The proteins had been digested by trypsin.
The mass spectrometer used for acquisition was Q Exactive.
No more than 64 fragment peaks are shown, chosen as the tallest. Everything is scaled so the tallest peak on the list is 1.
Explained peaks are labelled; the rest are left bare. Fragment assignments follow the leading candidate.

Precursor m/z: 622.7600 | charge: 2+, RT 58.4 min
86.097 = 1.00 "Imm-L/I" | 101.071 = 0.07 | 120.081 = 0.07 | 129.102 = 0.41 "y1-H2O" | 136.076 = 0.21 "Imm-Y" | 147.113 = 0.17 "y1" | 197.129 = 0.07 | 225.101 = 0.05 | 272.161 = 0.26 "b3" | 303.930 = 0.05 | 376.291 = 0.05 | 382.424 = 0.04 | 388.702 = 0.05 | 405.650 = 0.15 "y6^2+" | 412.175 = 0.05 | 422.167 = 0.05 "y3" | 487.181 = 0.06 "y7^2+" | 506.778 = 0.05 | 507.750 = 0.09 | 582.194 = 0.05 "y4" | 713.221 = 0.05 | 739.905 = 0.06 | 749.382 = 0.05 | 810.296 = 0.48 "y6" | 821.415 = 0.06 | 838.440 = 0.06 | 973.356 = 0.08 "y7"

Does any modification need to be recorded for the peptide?
Yes. Modification entry: carbamidomethylation on C7 and carbamidomethylation on C9.

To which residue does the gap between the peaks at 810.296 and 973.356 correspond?
Subtraction gives 163.060, which matches the residue mass of tyrosine (Y) (163.063).

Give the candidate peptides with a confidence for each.
TGIYPMC[+57.0215]DC[+57.0215]K
Assignment confidence: 99%

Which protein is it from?
Iron-binding zinc finger CDGSH type domain-containing protein (cisd-3.2, Q9BKQ9), residues 94 to 103.

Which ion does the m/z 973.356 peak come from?
m/z 973.356 is assigned as y7, that is, the last 7 residues (YPMCDCK), charge 1+.